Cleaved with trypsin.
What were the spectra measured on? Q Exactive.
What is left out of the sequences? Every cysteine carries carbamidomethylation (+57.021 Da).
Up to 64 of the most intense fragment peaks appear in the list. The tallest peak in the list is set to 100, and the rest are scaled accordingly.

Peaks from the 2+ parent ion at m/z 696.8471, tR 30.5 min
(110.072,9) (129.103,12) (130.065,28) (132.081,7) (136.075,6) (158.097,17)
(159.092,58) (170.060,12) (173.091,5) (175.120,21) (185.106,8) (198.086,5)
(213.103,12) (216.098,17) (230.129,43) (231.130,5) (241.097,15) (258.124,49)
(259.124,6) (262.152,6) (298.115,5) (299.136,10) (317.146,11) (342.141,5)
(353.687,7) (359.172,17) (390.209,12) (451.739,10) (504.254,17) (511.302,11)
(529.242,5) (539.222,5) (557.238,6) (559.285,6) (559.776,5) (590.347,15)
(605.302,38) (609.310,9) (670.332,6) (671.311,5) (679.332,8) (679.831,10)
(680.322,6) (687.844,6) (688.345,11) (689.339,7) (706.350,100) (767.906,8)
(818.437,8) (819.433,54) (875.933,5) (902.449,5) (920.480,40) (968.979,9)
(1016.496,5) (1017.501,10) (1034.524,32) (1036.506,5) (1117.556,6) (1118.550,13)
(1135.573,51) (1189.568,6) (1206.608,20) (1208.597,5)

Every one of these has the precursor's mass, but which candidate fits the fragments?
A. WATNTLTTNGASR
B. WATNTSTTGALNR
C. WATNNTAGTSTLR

(A)
b and y ions matched to peaks: 13 for A, 8 for B and 7 for C.

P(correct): 0.99
Matched peaks: 706.350 y7+ | 159.092 imm W | 819.433 y8+ | 1135.573 y11+ | 258.124 b2+ | 230.129 a2+ | 920.480 y9+ | 605.302 y6+ | 1034.524 y10+ | 175.120 y1+ | 1206.608 y12+ | 216.098 TN internal | 359.172 b3+ | 504.254 y5+ | 1118.550 y11-NH3+ | 390.209 y4+ | 317.146 TNT internal | 299.136 TNT-H2O internal | 1017.501 y10-NH3+ | 451.739 y9-H2O++ | 557.238 b5-NH3+ | 262.152 y2+ | 559.285 y11-H2O++ | 1117.556 y11-H2O+ | 687.844 parent-H2O++ | 559.776 y11-NH3++ | 198.086 TN-H2O internal | 173.091 AT internal